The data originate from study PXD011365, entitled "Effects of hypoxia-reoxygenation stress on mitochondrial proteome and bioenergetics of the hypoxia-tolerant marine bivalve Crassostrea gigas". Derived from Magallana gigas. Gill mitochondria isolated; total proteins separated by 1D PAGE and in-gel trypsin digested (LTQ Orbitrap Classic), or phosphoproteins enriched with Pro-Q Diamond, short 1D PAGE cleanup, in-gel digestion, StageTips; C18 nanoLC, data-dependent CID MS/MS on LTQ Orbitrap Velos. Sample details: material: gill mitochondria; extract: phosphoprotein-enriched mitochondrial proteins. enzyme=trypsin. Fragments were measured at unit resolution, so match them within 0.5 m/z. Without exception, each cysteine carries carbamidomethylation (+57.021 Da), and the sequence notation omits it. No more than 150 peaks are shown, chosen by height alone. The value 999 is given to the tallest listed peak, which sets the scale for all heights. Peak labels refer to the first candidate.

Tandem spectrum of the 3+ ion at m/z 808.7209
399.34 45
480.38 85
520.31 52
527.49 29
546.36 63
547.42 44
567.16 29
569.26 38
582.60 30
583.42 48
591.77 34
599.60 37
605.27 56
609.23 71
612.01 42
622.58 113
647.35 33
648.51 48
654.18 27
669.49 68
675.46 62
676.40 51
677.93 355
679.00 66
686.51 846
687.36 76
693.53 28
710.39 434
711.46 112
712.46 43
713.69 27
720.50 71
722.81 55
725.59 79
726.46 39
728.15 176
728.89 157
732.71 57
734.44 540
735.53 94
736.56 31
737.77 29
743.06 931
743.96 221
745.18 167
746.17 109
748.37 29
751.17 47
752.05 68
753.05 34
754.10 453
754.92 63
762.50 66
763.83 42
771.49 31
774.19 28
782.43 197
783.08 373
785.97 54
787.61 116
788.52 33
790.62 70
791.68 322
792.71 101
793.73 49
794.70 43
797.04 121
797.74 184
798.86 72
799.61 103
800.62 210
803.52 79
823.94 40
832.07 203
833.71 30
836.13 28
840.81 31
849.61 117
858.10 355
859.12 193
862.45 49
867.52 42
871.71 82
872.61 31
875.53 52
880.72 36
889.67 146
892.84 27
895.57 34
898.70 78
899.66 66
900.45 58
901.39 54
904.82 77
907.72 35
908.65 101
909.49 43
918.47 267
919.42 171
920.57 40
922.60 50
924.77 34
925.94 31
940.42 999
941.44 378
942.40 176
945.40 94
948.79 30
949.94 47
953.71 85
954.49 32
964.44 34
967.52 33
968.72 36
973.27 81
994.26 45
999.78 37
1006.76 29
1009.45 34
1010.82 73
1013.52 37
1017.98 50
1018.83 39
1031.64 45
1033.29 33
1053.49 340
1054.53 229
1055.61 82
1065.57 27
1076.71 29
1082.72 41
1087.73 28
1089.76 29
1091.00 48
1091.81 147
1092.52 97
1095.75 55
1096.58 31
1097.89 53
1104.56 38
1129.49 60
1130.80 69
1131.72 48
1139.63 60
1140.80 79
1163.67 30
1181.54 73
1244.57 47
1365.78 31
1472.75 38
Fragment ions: y8 = 940.42, b12++ = 743.06, b11++ = 686.51, y13++ = 754.10, y6 = 710.39, y8 isotope = 941.44, b14++ = 858.10, y9 = 1053.49, b7 = 918.47, y9 isotope = 1054.53, b7 isotope = 919.42, b10++ = 622.58, y6 isotope = 711.46, b13-H2O++ = 799.61, b15++ = 908.65, y4 = 480.38, b16++ = 973.27, y10 = 1181.54, y5 = 609.23, b4 = 546.36, b5 = 675.46, b9 = 1129.49, b3 = 399.34
Best match: RIEFEQDPNNQIMVTEDFAK (prob. 99%)
Elemental formula: C105H162N28O36S | Monoisotopic mass: 2423.1427 Da | Precursor mass error: -0.8 ppm | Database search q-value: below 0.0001 | Protein match: Coiled-coil-helix-coiled-coil-helix domain-containing protein 3, mitochondrial (A0A8W8MPJ6)